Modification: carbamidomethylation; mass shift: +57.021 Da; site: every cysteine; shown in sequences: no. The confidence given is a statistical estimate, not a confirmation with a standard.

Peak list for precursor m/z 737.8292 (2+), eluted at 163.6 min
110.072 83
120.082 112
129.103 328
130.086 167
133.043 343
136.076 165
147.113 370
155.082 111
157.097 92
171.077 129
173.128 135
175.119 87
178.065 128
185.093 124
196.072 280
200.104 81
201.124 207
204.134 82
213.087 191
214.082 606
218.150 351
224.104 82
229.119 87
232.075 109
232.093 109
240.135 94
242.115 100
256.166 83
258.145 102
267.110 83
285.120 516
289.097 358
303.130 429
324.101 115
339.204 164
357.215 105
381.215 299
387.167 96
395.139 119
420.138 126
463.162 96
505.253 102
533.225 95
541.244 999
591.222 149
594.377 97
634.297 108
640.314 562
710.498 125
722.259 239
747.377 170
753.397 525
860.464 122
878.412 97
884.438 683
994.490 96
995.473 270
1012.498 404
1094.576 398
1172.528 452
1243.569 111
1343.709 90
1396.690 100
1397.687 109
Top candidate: [Carbamyl]-STACQMLVCYAK (very high, 99%)
PTMs: carbamylation on the N-terminus
Elemental formula: C60H99N17O20S3
Monoisotopic mass: 1473.6414 Da
Mass error: +1.6 ppm
Species: Homo sapiens
Fragment assignments:
110.072 83 ?
120.082 112 ?
129.103 328 y1-H2O
130.086 167 y1-NH3
133.043 343 imm. C(cam)
136.076 165 imm. Y
147.113 370 y1
155.082 111 ?
157.097 92 ?
171.077 129 ?
173.128 135 ?
175.119 87 ?
178.065 128 ?
185.093 124 ?
196.072 280 ?
200.104 81 ?
201.124 207 y2-NH3
204.134 82 ?
213.087 191 ?
214.082 606 b2-H2O
218.150 351 y2
224.104 82 ?
229.119 87 ?
232.075 109 int AC
232.093 109 b2
240.135 94 ?
242.115 100 ?
256.166 83 ?
258.145 102 ?
267.110 83 ?
285.120 516 b3-H2O
289.097 358 int CQ
303.130 429 b3
324.101 115 int CY
339.204 164 ?
357.215 105 ?
381.215 299 y3
387.167 96 ?
395.139 119 int CYA
420.138 126 int CQM
463.162 96 b4
505.253 102 ?
533.225 95 int CQML
541.244 999 y4
591.222 149 b5
594.377 97 ?
634.297 108 ?
640.314 562 y5
710.498 125 ?
722.259 239 b6
747.377 170 ?
753.397 525 y6
860.464 122 ?
878.412 97 ?
884.438 683 y7
994.490 96 ?
995.473 270 y8-NH3
1012.498 404 y8
1094.576 398 ?
1172.528 452 y9
1243.569 111 y10
1343.709 90 ?
1396.690 100 ?
1397.687 109 ?

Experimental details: Sample origin: Homo sapiens. Sample details: strain: HEK293T; material: cells; method: Q Exactive, data-dependent MS/MS. The protein sample was treated with trypsin for digestion. The experiment used HCD for fragmentation.